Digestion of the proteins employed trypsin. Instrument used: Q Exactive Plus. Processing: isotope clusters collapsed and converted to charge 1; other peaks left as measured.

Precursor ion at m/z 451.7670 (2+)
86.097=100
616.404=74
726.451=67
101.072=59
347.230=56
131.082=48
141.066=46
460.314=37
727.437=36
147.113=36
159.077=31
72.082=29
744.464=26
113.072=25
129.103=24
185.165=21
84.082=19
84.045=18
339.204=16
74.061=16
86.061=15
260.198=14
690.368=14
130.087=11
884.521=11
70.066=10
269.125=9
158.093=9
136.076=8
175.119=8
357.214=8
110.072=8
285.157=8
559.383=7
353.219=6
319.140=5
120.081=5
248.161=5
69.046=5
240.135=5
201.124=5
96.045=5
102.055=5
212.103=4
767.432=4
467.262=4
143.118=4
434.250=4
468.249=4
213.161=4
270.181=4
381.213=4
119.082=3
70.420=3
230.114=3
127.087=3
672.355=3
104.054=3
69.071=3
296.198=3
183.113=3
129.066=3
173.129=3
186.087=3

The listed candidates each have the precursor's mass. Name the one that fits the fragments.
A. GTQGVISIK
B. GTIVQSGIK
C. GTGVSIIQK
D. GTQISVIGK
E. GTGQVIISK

Answer: A
b and y ion matches: 8 for A, 4 for B, 3 for C, 4 for D and 6 for E.

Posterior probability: 0.99
Interpreted peaks:
ion	m/z
Imm-V	72.082
Imm-T	74.061
Imm-Q-17	84.045
Imm-K-17	84.082
Imm-L/I	86.097
Imm-Q	101.072
y1-18	129.103
y1-17	130.087
a2	131.082
b2-18	141.066
y1	147.113
QG-28 internal	158.093
b2	159.077
IS-28 internal	173.129
IS-18 internal	183.113
VI-28 internal	185.165
QG internal	186.087
IS internal	201.124
TQ-18 internal	212.103
VI internal	213.161
TQ internal	230.114
y2	260.198
b3-18	269.125
GVI internal	270.181
QGV internal	285.157
y3	347.230
GVIS internal	357.214
y4	460.314
y5	559.383
y6	616.404
y7-18	726.451
y7-17	727.437
y7	744.464